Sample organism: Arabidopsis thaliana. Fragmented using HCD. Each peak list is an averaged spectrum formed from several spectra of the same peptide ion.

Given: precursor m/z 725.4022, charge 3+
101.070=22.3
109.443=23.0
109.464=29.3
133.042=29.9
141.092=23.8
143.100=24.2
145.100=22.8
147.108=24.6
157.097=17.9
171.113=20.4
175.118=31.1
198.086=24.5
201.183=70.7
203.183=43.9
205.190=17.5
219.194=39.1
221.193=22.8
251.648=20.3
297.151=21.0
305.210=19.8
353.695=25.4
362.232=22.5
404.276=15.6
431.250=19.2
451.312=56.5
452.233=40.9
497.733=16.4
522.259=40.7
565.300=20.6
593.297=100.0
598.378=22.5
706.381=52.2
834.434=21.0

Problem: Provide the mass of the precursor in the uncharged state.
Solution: 2173.185 Da, calculated as (m/z − 1.00728) × 3.

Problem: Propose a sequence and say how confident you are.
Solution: [iTRAQ8plex]-GC[Carbamidomethyl]ALQC[Carbamidomethyl]AILSPTFK[iTRAQ8plex] [high]

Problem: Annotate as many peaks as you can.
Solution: 451.312 = y1; 598.378 = y2; 362.232 = b1; 522.259 = b2; 593.297 = b3; 706.381 = b4; 834.434 = b5; 565.300 = a3; 101.070 = Q immonium; 133.042 = C(cam) immonium; 305.210 = cleaved tag

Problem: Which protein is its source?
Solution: Heat shock 70 kDa protein 14 (HSP70-14, Q9S7C0), residues 372 to 385 (not unique: other genes encoding it, 1).